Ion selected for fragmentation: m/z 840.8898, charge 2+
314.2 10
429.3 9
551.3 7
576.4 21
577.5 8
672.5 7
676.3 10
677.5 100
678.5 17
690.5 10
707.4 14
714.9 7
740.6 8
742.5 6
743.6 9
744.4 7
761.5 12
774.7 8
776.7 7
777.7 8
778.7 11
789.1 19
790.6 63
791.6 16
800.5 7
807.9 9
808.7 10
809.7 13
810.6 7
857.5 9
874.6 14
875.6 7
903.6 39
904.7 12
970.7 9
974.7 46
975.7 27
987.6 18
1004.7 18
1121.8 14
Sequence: NDDTNFALITFDER(+10.01) (prob. 99%)
Chemical formula: C66[13C]6H107N15[15N]4O27
Calculated mass: 1679.7666 Da
Mass error: -1.0 ppm
Share of listed intensity explained: 70%
Backbone bonds with an ion: 7 of 13
Protein: Pleckstrin homology domain protein OPY1 (OPY1, P38271)
Position in protein: 282-295
Precursor neutral mass: 1679.765 Da
Residues the ladder does not order: N1-N5, F11-D12, E13-R14
Matched peaks: y2 (314.2), y4 (576.4), y5 (677.5), y6 (790.6), y7 (903.6), y8 (974.7), y9 (1121.8), b6 (707.4), b9 (1004.7), b6-NH3 (690.5), b7-NH3 (761.5), b9-NH3 (987.6), y3 or b4-NH3 (429.3), y4 M+1 (577.5), y5 M+1 (678.5), y6 M+1 (791.6), y7 M+1 (904.7), y8 M+1 (975.7)

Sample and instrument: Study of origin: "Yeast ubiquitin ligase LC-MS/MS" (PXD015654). The sample originates from Saccharomyces cerevisiae. The study screens for substrates of the yeast ubiquitin ligase Hrt3 (F-box subunit of the SCF complex) by combining SILAC quantitative proteomics with Hrt3 overexpression and knockout. Light- and heavy-labelled cultures are mixed, and ubiquitin conjugates or total lysates are separated by SDS-PAGE into gel slices for LC-MS/MS. Recorded for this sample: material: cells; medium: synthetic complete medium (SILAC light/heavy); time: early logarithmic phase. Proteins were proteolysed with trypsin. Tandem mass spectra were obtained on LTQ Orbitrap Velos by means of CID fragmentation. Expect fragment mass errors of up to 0.5 m/z.